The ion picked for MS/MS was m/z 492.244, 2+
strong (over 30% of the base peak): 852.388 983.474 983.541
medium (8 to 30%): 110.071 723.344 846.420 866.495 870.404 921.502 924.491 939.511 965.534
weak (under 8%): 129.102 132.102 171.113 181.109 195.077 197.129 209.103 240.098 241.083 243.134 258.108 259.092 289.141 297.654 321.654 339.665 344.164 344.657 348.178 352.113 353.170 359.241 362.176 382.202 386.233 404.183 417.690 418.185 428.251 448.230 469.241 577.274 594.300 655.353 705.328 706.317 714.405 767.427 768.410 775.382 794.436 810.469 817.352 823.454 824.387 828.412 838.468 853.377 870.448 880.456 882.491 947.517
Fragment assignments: 132.102 [y1 +L] | 775.382 [y6] | 846.420 [y7 +A] | 209.103 [b2 +HA] | 594.300 [b5 +KEQ] | 297.654 [b5++] | 723.344 [b6 +E] | 362.176 [b6++] | 852.388 [b7 +E] | 243.134 [y2-H2O] | 828.412 [y7-H2O] | 448.230 [b4-H2O] | 577.274 [b5-NH3] | 289.141 [b5-NH3++] | 705.328 [b6-H2O] | 706.317 [b6-NH3] | 353.170 [b6-H2O++] | 417.690 [b7-H2O++] | 418.185 [b7-NH3++] | 181.109 [a2] | 824.387 [a7] | 983.474 [precursor] | 110.071 [imm H]
Leading candidate: HAKEQEEL
Match probability: 0.99
Molecular formula: C41H66N12O16
Monoisotopic mass: 982.4720 Da
Protein match: Poly(A)-specific ribonuclease PARN (PARN, O95453)
Position in protein: 257-264
Organism: Homo sapiens
Precursor neutral mass: 982.473 Da
Order not fixed by the main ion series: K3-Q5

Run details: organism=Homo sapiens. Sample details: material: primary tumor tissue (colon); clinical group: colorectal adenocarcinoma; extract: HLA class I peptides (W6/32 immunoprecipitation). Digestion enzyme: none used. Acquisition instrument: Orbitrap Ascend.